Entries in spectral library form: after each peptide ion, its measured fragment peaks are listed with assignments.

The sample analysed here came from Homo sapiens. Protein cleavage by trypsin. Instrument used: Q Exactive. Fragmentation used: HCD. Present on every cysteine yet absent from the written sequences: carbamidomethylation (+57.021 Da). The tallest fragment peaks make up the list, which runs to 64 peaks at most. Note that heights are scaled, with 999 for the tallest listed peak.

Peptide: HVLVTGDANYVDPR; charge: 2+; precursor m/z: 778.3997
BEGIN PEAKS
129.1032:11
138.0669:13
158.0934:12 = y_1-NH3
164.1194:49
175.1201:103 = y_1
192.1142:14
209.1411:271 = a_2
213.1612:14 = internal VL
237.1361:229 = b_2
254.1628:19 = y_2-H2O
255.1465:35 = y_2-NH3
272.1733:999 = y_2
332.2101:159 = b_3-H2O
350.2207:92 = b_3
421.2950:16 = a_4
449.2899:59 = b_4
532.3295:13 = b_5-H2O
550.3387:12 = b_5
649.3354:23 = y_5
701.3653:12 = y_13-NH3++
722.3925:19 = b_7
745.7366:10
793.4252:13 = b_8
834.4143:27 = y_7
908.4588:11
1006.4639:19 = y_9
1007.4603:19 = y_9 isotope
1107.5140:36 = y_10
1108.5060:36
1206.5834:22 = y_11
1207.5765:29 = y_11 isotope
1267.6091:10 = b_12-NH3
1284.6311:34 = b_12
1285.6228:54
1319.6665:60 = y_12
1320.6621:74 = y_12 isotope
1419.7389:12
END PEAKS
Confidence in the match: almost certain

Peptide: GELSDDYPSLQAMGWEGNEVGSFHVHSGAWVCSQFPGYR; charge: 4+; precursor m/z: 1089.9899
BEGIN PEAKS
130.0661:194
136.0766:350 = imm. Y
141.0666:138
159.0774:259 = a_2
159.0925:591 = imm. W
167.0826:153 = internal PS-H2O
173.1296:132 = internal LS-CO
175.1201:189 = y_1
185.0934:187 = internal PS
187.0726:731 = b_2
201.1245:228 = internal LS
244.1118:164 = internal GW
251.1037:140
280.1671:187 = internal PSL-H2O
298.1777:140 = internal PSL
300.1573:356 = b_3
318.0953:398 = internal SDD
387.1904:172 = b_4
426.2371:498 = internal PSLQ
431.1790:283 = internal LSDD
475.2343:189 = y_4-NH3
479.2663:134
492.2596:999 = y_4
497.2752:392 = internal PSLQA
528.2619:164
599.2357:233 = b_6-H2O
617.2399:156 = b_6
628.3198:207 = internal PSLQAM
639.3289:410 = y_5
735.2881:141
762.3001:255 = b_7-H2O
767.3871:174 = y_6
780.3085:356 = b_7
826.3817:177 = y_14++
854.4210:470 = y_7
1014.4518:833 = y_8
1061.4969:135 = y_18++
1113.5254:390 = y_9
1139.5426:363 = y_20++
1187.5500:160
1187.8677:163
1193.2183:254 = y_32+++
1204.0583:183 = y_21++
1261.5868:209
1276.5818:137 = b_12
1289.6064:562 = y_23++
1291.5720:152
1299.5983:297 = y_10
1300.5914:327 = y_10 isotope
1345.6044:183 = y_24-NH3++
1354.1205:288 = y_24++
1354.6189:542 = y_24++ isotope
1427.6658:351 = y_12
1447.1680:148 = y_25++
1475.6716:413 = y_26++
1476.1732:838 = y_26++ isotope
1514.6941:498 = y_13
1541.1886:199 = y_27++
1541.6929:430 = y_27++ isotope
1576.7206:241 = y_28++
1577.6672:374
1633.7058:163 = b_15-NH3
1651.7540:587 = y_14
1750.8148:187 = y_15
END PEAKS
Confidence in the match: almost certain

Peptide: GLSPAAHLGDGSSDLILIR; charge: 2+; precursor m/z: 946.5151
BEGIN PEAKS
143.1181:51 = a_2
169.0972:77 = internal PA
171.1129:68 = b_2
175.1190:223 = y_1
181.1087:35 = internal AH-CO
185.0919:41 = internal SP
186.1237:41
209.1035:99 = internal AH
223.1553:84 = internal HL-CO
240.1347:122 = b_3-H2O
251.1507:137 = internal HL
256.1291:86 = internal SPA
258.1440:63 = b_3
288.2026:58 = y_2
308.1349:33
322.1858:38 = internal AHL
327.1660:44 = internal SPAA
349.1978:76
377.1931:129 = internal PAAH
384.2613:36 = y_3-NH3
401.2871:112 = y_3
426.2340:58 = b_5
462.2840:41
464.2228:49
469.2776:67 = a_6
479.2606:64 = b_6-H2O
490.2763:111 = internal PAAHL
497.2731:116 = b_6
514.3718:41 = y_4
547.3026:32 = internal PAAHLG
577.3104:48
589.3107:38
606.3367:169 = a_7
616.3203:84 = b_7-H2O
627.4553:384 = y_5
634.3305:312 = b_7
662.3269:55
698.3823:330 = y_13++
719.4211:108 = a_8
733.9014:110 = y_14++
747.4152:277 = b_8
769.4256:34 = y_15++
804.4412:43 = b_9
808.9387:48 = y_16-H2O++
817.9456:507 = y_16++
829.5122:41 = y_7
852.4539:45 = y_17-H2O++
861.4621:199 = y_17++
916.5433:40 = y_8
919.4630:102 = b_10
937.5160:76 = precursor-H2O++
938.5148:111
973.5667:456 = y_9
1088.5952:135 = y_10
1145.6150:999 = y_11
1258.7008:639 = y_12
1265.5775:51 = b_14
1266.5994:49
1378.6831:39
1395.7600:377 = y_13
1466.8010:102 = y_14
1491.7500:46 = b_16
1537.8232:58 = y_15
1634.8821:57 = y_16
END PEAKS
Confidence in the match: almost certain